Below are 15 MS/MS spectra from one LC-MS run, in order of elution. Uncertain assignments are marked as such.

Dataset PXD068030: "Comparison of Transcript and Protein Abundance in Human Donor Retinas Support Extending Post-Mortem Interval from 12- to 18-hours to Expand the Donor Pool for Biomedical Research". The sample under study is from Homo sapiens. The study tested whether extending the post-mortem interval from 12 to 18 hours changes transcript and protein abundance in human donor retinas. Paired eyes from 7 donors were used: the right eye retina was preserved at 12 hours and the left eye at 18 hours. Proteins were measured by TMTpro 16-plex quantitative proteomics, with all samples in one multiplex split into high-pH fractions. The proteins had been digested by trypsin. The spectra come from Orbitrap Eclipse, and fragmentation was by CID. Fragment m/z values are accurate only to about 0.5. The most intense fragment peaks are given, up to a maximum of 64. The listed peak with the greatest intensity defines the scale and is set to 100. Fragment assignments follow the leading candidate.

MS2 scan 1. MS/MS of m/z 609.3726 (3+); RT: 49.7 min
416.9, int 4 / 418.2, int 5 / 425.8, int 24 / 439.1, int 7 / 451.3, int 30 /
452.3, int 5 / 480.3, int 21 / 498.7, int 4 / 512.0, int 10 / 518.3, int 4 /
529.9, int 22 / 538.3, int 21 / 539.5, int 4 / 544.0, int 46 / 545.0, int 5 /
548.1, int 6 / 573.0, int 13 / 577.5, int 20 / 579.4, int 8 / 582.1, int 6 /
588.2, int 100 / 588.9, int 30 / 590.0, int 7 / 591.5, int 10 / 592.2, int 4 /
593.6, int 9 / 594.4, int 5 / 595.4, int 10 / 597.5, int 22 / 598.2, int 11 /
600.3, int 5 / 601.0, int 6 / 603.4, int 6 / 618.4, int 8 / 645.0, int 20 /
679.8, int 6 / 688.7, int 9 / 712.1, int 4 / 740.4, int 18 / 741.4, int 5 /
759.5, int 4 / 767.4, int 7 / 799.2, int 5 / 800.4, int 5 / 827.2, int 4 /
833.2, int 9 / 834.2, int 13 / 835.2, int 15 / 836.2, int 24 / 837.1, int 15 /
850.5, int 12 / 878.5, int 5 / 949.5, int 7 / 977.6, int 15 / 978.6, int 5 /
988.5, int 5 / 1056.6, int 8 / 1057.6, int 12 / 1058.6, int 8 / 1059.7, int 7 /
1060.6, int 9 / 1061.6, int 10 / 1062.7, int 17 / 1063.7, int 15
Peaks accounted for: none made
Candidate: unidentified

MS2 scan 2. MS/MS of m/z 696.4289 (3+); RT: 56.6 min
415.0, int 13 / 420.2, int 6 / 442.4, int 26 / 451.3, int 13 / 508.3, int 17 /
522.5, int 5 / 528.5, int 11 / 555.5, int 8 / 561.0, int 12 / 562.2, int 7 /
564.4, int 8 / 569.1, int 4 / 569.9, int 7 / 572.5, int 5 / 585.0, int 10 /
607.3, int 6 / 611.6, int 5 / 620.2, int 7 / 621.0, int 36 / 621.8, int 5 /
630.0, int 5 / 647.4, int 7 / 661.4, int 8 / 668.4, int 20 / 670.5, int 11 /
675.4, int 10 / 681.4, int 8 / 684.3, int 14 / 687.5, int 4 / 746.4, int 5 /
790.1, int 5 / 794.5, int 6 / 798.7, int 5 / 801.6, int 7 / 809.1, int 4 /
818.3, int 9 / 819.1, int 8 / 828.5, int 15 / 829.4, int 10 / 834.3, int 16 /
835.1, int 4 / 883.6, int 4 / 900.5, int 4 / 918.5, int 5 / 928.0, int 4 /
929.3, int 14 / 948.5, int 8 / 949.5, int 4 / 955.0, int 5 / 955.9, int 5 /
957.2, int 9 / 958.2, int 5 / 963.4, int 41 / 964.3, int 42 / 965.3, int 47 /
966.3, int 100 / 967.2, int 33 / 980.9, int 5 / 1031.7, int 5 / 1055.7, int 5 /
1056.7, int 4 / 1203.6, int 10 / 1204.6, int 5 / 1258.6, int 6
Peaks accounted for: none made
Candidate: unknown

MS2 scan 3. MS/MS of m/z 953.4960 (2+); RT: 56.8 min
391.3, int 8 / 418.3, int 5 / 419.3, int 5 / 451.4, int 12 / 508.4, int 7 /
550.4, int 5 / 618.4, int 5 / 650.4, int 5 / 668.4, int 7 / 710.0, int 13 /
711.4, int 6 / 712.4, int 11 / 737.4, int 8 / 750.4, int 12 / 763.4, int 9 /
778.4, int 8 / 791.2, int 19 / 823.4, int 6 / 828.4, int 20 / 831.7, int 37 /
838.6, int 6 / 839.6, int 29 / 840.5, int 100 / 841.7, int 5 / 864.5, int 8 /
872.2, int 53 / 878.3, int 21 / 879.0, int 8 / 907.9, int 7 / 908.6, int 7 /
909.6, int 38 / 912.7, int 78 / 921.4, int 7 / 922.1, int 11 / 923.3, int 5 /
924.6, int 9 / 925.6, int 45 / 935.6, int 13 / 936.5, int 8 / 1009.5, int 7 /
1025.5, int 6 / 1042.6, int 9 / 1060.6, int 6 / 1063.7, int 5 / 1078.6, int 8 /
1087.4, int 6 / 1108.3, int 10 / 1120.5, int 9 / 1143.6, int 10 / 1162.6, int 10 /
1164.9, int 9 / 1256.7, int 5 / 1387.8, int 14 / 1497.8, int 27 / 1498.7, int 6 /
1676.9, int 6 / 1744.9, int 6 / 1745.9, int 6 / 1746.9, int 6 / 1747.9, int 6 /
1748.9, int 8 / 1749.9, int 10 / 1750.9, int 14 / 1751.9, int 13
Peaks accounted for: none made
Candidate: unassigned

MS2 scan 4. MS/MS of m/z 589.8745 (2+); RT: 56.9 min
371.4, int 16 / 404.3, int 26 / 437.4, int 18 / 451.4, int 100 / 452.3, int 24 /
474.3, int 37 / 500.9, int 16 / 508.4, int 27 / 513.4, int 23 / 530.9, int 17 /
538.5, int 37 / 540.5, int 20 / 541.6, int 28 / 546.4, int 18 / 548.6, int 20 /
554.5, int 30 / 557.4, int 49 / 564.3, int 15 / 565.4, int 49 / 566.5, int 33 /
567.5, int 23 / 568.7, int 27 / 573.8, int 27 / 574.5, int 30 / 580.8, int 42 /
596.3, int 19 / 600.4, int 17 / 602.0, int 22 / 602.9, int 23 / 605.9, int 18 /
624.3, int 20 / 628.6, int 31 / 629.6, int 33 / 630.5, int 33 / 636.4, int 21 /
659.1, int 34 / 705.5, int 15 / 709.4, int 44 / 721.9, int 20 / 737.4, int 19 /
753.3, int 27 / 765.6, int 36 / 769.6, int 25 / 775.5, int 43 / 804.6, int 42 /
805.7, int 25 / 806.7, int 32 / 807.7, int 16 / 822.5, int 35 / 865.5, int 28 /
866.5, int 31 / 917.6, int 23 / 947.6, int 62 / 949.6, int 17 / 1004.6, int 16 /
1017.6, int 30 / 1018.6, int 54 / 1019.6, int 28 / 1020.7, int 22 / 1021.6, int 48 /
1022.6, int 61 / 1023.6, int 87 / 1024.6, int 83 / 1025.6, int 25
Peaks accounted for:
  404.3 b1
  474.3 y4
  580.8 precursor-18^2
  600.4 b3-18
  705.5 b4
  775.5 y7
  804.6 b5
  805.7 b5 13C
  917.6 b6
  1004.6 b7
Candidate: [TMTpro]-VTLSVLSR (prob. 65%)

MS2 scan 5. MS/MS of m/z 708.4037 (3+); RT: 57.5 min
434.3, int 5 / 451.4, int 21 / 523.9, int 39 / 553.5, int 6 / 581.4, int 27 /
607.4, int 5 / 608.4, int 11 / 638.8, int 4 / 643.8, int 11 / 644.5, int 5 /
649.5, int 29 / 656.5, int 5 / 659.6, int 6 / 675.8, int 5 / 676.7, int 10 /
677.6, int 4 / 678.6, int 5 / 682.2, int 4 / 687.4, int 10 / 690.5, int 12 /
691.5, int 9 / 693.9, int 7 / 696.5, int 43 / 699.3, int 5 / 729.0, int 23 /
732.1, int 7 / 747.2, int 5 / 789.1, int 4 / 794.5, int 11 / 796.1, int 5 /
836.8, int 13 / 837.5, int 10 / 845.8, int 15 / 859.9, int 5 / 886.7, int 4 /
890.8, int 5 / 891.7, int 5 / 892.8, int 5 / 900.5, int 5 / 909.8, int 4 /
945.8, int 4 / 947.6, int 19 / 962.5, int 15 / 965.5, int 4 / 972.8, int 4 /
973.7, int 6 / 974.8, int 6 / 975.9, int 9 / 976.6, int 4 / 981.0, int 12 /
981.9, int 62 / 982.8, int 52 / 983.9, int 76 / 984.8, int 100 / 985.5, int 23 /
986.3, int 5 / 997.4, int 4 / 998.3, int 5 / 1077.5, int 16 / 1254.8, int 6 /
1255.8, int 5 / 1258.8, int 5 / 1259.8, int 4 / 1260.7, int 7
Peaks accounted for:
  451.4 y1
  523.9 y3^2
  581.4 y4^2
  638.8 y5^2
  732.1 y6^2
  789.1 y7^2
  836.8 b8^2 or y8-18^2
  845.8 y8^2
  962.5 b5
  1077.5 b6
Candidate: [TMTpro]-ELNWDDYK[TMTpro]K[TMTpro] (prob. 95%)
Monoisotopic mass: 2122.1880 Da; Mass error: +0.6 ppm; Share of listed intensity explained: 18%; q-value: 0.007; Residues whose order the peaks leave open: Y7-K8

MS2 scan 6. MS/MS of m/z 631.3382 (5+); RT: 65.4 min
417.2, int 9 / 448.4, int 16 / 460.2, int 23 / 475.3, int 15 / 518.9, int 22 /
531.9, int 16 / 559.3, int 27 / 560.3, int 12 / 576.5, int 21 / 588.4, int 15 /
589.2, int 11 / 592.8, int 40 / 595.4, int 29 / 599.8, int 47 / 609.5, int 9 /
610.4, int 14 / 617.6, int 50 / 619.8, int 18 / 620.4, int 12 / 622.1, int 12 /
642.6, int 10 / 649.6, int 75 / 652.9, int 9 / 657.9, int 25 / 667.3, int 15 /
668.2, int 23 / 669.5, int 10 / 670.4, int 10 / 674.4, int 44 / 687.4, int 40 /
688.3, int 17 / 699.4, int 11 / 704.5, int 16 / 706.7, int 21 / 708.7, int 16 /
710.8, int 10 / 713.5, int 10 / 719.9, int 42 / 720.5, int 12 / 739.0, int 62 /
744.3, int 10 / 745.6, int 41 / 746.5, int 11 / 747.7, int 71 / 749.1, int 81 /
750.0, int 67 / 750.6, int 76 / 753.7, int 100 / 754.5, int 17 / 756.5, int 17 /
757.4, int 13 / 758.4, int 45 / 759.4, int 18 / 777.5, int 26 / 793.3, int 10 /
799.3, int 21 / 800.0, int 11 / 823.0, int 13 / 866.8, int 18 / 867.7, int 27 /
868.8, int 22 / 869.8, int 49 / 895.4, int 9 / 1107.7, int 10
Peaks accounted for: none made
Candidate: no peptide assigned

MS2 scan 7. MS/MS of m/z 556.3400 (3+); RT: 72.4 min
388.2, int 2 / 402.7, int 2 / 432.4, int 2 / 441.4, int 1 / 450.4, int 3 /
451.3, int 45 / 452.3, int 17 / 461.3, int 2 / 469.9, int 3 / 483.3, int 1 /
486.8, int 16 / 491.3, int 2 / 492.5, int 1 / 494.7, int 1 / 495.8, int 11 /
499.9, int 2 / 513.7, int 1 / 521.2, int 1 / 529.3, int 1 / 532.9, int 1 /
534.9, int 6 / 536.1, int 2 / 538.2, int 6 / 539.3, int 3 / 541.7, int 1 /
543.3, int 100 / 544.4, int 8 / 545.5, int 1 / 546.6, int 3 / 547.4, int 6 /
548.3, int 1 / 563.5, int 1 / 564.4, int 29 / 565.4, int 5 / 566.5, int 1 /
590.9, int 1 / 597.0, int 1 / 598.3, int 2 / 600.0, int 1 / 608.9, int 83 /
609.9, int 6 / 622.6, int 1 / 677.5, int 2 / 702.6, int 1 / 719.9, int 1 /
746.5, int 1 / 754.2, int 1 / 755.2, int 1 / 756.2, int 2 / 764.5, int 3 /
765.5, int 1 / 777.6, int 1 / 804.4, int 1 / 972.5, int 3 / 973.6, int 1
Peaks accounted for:
  451.3 y1
  486.8 b7-18^2
  495.8 b7^2
  543.3 b8-18^2
  547.4 y2-17
  548.3 y2-17 13C
  564.4 y2
  565.4 y2 13C
  608.9 b9^2
  764.5 y4
  765.5 y4 13C
  972.5 b7-18
  973.6 b7-18 13C
Candidate: [TMTpro]-AAPEMVSLLK[TMTpro] (prob. 90%); alternatively [TMTpro]-GNDGRVSLIK[TMTpro] (prob. 5%)
Different peptides fit this precursor.
Monoisotopic mass: 1665.9985 Da; Mass error: -0.2 ppm; Share of listed intensity explained: 75%; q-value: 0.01; Residues whose order the peaks leave open: A1-V6

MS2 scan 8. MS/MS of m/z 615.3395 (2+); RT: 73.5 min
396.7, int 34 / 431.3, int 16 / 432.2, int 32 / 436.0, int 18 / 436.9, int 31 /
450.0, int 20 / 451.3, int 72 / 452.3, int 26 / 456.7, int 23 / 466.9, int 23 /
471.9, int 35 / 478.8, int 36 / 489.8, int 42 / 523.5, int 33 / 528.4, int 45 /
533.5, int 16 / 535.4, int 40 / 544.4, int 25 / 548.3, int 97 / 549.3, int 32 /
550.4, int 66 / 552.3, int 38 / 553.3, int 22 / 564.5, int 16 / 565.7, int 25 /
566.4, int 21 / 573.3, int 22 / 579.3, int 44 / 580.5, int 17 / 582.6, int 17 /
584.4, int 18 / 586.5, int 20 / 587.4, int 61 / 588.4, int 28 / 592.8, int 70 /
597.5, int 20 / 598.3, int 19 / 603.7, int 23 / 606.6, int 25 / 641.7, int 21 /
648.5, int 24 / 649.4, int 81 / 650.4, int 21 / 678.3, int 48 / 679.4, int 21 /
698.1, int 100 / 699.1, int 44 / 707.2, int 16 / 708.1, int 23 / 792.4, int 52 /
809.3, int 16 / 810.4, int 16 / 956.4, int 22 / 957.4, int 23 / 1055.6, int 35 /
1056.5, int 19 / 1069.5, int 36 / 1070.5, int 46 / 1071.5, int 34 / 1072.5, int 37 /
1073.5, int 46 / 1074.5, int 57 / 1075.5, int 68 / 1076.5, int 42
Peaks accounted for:
  436.0 b1
  552.3 y4
  606.6 precursor-18^2
  678.3 b3
  679.4 b3 13C
  809.3 b4
  956.4 b5
  1055.6 b6
  1056.5 b6 13C
Candidate: [TMTpro]-MIEMFVR (prob. 55%); alternatively [TMTpro]-M[Oxidation]SRNFVR (prob. 25%)
Different peptides fit this precursor.

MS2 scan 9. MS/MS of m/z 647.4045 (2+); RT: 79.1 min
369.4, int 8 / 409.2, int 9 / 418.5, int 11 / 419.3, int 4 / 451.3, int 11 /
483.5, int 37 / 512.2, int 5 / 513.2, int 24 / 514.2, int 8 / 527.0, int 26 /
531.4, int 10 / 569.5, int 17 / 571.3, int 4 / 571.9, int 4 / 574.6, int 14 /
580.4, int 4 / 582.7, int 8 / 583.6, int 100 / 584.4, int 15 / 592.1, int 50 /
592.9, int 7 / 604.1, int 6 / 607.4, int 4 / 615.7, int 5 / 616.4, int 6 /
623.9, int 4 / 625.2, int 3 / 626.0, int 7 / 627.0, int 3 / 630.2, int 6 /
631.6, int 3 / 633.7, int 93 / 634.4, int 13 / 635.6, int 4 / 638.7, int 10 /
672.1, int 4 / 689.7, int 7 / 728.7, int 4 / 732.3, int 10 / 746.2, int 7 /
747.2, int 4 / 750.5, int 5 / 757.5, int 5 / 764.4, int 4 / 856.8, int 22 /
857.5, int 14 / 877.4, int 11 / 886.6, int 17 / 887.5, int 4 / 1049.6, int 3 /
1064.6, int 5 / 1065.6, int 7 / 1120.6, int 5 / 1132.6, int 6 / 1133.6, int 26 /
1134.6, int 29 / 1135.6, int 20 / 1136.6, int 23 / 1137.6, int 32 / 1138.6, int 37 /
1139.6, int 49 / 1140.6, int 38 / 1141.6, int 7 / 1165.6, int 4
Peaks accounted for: none made
Candidate: no reliable match

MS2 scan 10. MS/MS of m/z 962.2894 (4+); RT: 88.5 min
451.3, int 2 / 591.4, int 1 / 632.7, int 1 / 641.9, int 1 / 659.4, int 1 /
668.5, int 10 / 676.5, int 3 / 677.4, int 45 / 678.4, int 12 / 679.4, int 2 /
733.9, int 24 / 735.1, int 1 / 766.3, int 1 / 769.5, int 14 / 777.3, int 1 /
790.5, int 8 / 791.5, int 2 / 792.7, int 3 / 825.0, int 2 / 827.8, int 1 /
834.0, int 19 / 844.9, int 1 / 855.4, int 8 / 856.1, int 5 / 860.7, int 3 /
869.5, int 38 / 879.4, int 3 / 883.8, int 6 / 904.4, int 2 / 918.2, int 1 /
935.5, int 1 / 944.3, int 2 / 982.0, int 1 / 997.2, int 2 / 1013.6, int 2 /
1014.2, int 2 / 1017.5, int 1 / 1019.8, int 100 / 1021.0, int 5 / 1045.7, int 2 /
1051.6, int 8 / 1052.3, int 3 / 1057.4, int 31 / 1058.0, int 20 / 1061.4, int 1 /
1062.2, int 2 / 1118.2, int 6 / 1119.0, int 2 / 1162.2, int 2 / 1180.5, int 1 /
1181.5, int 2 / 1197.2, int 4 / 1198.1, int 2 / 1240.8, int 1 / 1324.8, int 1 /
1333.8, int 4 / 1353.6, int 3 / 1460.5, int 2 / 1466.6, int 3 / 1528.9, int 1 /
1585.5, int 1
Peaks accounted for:
  677.4 y3
  678.4 y3 13C
  790.5 y4
  791.5 y4 13C
  855.4 b10^2
  997.2 b13^2
  1118.2 b15^2
  1197.2 b17^2
  1333.8 b20^2
Candidate: [TMTpro]-AVDQSVLLM[Oxidation]K[TMTpro]PDAELSASSVYNLLPEK[TMTpro] (prob. 99%)
Monoisotopic mass: 3845.1318 Da; Mass error: -0.9 ppm; Share of listed intensity explained: 20%; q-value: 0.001; Residues whose order the peaks leave open: A1-K10, P11-A13, E14-L15, S16-A17, S18-V20, Y21-L23, P25-K27

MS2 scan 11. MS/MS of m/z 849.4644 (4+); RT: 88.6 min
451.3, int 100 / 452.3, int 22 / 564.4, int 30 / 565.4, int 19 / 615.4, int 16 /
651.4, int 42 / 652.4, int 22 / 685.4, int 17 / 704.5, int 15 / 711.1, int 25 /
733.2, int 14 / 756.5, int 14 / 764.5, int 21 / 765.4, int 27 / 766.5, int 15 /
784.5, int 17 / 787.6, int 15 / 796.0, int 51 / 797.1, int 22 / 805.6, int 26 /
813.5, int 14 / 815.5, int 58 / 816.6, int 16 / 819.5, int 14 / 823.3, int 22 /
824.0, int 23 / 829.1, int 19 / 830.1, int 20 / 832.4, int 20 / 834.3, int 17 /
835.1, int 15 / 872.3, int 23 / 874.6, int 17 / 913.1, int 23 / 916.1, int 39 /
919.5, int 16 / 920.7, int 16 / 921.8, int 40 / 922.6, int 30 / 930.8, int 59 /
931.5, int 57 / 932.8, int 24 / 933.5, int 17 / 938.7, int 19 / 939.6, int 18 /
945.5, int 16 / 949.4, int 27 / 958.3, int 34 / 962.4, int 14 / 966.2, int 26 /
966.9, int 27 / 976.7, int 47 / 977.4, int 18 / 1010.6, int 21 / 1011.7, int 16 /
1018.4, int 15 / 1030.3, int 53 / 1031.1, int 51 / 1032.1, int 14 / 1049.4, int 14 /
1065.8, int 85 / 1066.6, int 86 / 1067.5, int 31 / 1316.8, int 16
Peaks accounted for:
  451.3 y1
  452.3 y1 13C
  564.4 y2
  651.4 y3
  652.4 y3 13C
  764.5 y4
  765.4 b4
  766.5 b4 13C
  930.8 b13^2
  933.5 b5-18
  966.2 b14^2
  1030.3 b15^2
  1065.8 b16^2
Candidate: [TMTpro]-LHIPWSYEDSLTIAQAPSSTEISLK[TMTpro] (prob. 90%)
Monoisotopic mass: 3393.8317 Da; Mass error: -0.9 ppm; Share of listed intensity explained: 29%; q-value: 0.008; Residues whose order the peaks leave open: L1-P4, W5-I13, P17-E21

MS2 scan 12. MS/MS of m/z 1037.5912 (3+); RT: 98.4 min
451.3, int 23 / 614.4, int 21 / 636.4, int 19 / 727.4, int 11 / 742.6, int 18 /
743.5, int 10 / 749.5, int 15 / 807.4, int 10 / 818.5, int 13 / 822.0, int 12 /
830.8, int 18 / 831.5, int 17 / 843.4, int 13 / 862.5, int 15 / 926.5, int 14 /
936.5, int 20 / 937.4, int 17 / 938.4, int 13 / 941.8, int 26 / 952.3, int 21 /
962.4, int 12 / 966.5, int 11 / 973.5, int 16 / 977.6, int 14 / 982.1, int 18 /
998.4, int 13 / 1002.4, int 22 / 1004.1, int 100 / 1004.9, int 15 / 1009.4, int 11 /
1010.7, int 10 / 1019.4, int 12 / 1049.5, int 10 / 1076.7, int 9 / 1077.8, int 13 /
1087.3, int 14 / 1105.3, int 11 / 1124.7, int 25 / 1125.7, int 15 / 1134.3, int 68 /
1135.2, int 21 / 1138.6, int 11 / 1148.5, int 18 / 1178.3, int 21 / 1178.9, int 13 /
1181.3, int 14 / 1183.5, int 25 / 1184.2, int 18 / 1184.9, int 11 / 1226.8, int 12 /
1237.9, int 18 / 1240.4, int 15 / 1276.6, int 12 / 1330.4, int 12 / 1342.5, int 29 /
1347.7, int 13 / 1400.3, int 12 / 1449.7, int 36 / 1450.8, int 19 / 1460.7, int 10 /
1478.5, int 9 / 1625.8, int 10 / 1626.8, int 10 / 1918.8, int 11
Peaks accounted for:
  451.3 y1
  614.4 b3-17
  727.4 b4-17
  830.8 y9^2
  1184.2 y15^2
  1347.7 y18^2
  1449.7 y7
Candidate: [TMTpro]-INVLEDFEGENPQVPK[TMTpro]LEK[TMTpro] (prob. 40%)

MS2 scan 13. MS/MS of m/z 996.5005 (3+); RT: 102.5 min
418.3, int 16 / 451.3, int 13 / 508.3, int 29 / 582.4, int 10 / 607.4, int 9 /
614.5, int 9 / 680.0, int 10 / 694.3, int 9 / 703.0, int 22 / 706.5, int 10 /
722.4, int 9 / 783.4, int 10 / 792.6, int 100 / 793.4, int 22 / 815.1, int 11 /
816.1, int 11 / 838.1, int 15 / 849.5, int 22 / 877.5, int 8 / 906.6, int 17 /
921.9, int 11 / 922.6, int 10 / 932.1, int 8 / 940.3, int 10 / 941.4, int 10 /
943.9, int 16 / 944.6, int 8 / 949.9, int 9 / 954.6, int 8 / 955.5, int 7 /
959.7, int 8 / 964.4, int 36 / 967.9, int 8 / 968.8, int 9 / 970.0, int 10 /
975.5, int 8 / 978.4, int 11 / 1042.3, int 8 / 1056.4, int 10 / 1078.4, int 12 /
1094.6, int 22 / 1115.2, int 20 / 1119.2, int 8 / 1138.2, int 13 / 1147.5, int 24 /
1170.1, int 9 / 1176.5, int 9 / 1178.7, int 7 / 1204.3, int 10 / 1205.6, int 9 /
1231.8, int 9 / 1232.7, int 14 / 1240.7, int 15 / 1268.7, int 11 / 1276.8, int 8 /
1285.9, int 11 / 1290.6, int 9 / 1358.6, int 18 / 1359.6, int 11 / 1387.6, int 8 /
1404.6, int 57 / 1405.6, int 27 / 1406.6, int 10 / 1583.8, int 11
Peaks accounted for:
  418.3 b1
  451.3 y1
  508.3 y2
  607.4 y3
  722.4 y4
  783.4 y11-18^2
  792.6 y11^2
  849.5 y12^2
  906.6 y13^2
  1147.5 y7
  1176.5 b7
  1231.8 b18-18^2
  1240.7 b18^2
  1285.9 y19^2
  1290.6 b8
  1387.6 b9-17
  1404.6 b9
  1405.6 b9 13C
  1583.8 y11
Candidate: [TMTpro]-IPDWC[Carbamidomethyl]SLNNPPLEMM[Oxidation]FDVGK[TMTpro] (prob. 55%); alternatively [TMTpro]-IPDWC[Carbamidomethyl]SLNNPPLEM[Oxidation]MFDVGK[TMTpro] (prob. 35%)
Localization is not certain.

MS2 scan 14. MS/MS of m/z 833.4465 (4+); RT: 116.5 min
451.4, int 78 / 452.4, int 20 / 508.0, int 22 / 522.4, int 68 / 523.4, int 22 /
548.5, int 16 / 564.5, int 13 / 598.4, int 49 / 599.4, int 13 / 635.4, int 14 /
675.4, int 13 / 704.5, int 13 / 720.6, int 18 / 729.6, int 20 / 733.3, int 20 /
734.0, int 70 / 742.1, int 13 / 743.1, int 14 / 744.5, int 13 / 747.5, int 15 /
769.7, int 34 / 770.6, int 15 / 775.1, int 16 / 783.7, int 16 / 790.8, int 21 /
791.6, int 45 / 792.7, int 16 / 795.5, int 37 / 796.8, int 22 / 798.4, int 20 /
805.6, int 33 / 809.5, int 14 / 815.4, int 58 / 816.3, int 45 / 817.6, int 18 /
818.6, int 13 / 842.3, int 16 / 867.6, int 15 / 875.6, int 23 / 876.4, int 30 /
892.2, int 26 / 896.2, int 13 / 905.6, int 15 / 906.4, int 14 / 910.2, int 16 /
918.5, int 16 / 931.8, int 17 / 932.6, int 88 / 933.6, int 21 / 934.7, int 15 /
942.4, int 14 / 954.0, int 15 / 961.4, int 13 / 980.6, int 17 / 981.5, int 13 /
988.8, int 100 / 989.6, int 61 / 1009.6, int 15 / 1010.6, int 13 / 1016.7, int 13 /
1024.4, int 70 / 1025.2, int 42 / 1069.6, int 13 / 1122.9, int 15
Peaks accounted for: none made
Candidate: no reliable match

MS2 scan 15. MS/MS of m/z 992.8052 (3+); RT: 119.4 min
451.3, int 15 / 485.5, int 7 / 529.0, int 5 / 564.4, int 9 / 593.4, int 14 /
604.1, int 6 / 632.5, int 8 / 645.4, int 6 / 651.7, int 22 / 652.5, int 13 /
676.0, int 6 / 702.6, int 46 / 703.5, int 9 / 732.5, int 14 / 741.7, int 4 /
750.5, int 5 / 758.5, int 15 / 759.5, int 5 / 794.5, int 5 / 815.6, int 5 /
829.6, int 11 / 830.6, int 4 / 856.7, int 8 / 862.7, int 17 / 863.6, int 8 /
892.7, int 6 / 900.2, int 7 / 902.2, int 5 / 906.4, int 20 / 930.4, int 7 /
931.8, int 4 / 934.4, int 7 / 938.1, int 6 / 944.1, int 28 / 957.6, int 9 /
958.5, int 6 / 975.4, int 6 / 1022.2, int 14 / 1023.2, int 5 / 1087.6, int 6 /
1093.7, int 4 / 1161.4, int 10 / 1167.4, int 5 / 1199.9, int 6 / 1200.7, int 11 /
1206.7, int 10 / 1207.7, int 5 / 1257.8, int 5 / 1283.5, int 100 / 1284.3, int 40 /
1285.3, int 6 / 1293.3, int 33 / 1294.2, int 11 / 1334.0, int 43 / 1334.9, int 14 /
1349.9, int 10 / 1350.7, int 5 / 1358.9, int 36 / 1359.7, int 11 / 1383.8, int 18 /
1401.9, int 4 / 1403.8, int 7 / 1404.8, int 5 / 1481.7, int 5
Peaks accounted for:
  732.5 b5-18 or b12-18^2
  750.5 b5
  934.4 y8
  1022.2 b17^2
  1093.7 b8
  1206.7 b9
  1207.7 b9 13C
  1257.8 b21^2
  1293.3 b22^2
  1349.9 b23-18^2
  1358.9 b23^2
  1481.7 b12
Candidate: [TMTpro]-STGSILDDIGSMFDDLADQLDAMLE (prob. 90%)
Monoisotopic mass: 2975.3952 Da; Mass error: -0.5 ppm; Share of listed intensity explained: 18%; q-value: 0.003; Residues whose order the peaks leave open: S1-I5, L6-D8, G10-M12, F13-A17, D18-D21, L24-E25